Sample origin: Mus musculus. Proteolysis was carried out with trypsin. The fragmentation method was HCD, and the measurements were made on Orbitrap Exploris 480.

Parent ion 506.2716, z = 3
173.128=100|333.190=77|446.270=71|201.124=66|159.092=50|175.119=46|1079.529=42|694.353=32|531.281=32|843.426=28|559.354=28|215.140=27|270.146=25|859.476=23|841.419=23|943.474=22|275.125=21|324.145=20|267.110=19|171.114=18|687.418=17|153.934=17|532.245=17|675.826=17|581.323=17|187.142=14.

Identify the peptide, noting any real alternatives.
SLSLQEGDQLLSAR
Confidence: 0.99
Other candidates: none

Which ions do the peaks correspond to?
m/z 173.13: a_2
m/z 175.12: y_1
m/z 201.12: b_2
m/z 270.15: b_3-H2O
m/z 333.19: y_3
m/z 446.27: y_4
m/z 559.35: y_5
m/z 687.42: y_6
m/z 859.48: y_8

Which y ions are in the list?
y1, y3, y4, y5, y6 and y8.